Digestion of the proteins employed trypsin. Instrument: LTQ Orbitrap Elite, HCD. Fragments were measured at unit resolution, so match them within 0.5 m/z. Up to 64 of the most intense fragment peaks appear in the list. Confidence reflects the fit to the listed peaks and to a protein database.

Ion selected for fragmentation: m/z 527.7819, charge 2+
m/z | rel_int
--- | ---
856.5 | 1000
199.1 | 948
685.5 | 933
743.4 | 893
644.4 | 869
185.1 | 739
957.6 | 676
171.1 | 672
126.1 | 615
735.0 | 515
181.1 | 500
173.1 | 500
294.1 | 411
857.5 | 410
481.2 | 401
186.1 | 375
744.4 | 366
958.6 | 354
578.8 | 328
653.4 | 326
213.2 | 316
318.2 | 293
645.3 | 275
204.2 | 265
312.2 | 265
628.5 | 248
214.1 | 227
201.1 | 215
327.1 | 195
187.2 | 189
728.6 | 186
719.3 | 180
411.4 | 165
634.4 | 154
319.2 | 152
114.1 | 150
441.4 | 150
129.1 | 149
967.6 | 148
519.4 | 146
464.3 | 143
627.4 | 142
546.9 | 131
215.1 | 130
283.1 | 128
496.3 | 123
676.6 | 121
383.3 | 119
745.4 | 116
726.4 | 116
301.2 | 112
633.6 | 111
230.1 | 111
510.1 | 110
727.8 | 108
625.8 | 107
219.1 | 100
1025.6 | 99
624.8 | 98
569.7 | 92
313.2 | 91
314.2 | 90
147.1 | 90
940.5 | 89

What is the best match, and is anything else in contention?
PTIVYYNGK
Match confidence: almost certain

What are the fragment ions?
147.1 [y1], 204.2 [y2], 318.2 [y3], 481.2 [y4], 644.4 [y5], 743.4 [y6], 856.5 [y7], 957.6 [y8], 199.1 [b2], 312.2 [b3], 411.4 [b4], 129.1 [y1-H2O], 301.2 [y3-NH3], 940.5 [y8-NH3], 181.1 [b2-H2O], 294.1 [b3-H2O], 171.1 [a2], 383.3 [a4], 645.3 [y5 iso1], 744.4 [y6 iso1], 857.5 [y7 iso1], 958.6 [y8 iso1]

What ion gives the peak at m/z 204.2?
m/z 204.2 is y2: the last 2 residues (GK), charge 1+.

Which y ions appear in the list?
y1, y2, y3, y4, y5, y6, y7 and y8.

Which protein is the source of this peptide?
Carbohydrate binding family 6 (Ccel_1240, B8I0M1, Ruminiclostridium cellulolyticum), residues 58 to 66; number of other genes with the same peptide: 1.

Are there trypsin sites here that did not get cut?
Missed sites: 0.